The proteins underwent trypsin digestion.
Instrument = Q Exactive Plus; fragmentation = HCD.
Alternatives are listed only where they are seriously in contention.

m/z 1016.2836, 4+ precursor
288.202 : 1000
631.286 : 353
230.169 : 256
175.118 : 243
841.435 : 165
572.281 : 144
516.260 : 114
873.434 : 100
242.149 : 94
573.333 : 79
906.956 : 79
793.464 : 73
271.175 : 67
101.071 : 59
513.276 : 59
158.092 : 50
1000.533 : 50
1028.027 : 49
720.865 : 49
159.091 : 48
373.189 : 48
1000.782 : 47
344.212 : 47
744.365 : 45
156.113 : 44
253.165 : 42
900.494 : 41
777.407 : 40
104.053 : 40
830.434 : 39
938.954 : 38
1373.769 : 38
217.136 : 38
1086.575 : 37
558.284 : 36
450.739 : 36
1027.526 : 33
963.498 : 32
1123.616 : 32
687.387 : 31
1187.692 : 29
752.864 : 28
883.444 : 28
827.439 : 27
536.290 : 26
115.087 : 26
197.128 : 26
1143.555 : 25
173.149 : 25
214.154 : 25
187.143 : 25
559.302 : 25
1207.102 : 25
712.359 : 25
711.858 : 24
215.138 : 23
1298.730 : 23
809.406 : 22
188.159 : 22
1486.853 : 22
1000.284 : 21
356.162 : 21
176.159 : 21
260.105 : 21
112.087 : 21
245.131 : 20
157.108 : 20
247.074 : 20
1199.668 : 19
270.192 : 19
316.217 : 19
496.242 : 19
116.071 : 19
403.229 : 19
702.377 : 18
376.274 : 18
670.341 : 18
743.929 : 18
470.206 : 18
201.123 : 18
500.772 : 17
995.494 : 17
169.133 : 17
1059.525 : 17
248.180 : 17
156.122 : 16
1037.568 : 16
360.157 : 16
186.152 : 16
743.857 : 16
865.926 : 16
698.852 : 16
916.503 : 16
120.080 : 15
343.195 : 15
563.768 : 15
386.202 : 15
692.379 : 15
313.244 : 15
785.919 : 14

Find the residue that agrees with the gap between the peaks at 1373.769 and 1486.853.
The two peaks differ by 113.084; this matches leucine or isoleucine (L/I), residue mass 113.084.

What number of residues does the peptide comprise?
The peptide is 30 residues long.

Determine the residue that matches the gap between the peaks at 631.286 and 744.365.
Gap of 113.079 observed, consistent with residue mass 113.084 for leucine or isoleucine (L/I).

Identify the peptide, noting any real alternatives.
[TMT6plex]-NGDDLRQDM[Oxidation]LTLQMIQLMDVLWK[TMT6plex]QEGLDLR - high

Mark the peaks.
y(2)	288.20
b(4)	631.29
cleaved tag	230.17
y(1)	175.12
b(8)++	572.28
b(3)	516.26
b(13)++	873.43
LQ internal	242.15
y(5)	573.33
y(11)++	793.46
y(2)-NH3	271.18
imm(Q)	101.07
DLRQ internal	513.28
y(1)-NH3	158.09
precursor-CH4SO++++ isotope	1000.53
imm(W)	159.09
LQM internal	373.19
precursor-CH4SO++++ 2nd isotope	1000.78
b(1)	344.21
b(5)	744.37
imm(M)	104.05
y(7)	830.43
b(14)++	938.95
y(9)	1373.77
MI-CO internal	217.14
b(6)++	450.74
y(9)++	687.39
y(8)	1187.69
b(11)++	752.86
b(6)-NH3	883.44
LT-H2O internal	197.13
b(8)	1143.56
LQ-CO internal	214.15
LT-CO internal	187.14
LT internal	215.14
b(12)++	809.41
y(10)	1486.85
precursor-CH4SO++++	1000.28
QM internal	260.11
imm(R-NH3)	112.09
MI internal	245.13
y(1)-H2O	157.11
MD internal	247.07
y(2)-H2O	270.19
a(1)	316.22
y(3)	403.23
y(6)	702.38
y(10)++	743.93
b(15)++	995.49
b(16)++	1059.53
LMD internal	360.16
b(11)-H2O++	743.86
y(13)++	916.50
TLQ internal	343.20
b(8)-NH3++	563.77
y(3)-NH3	386.20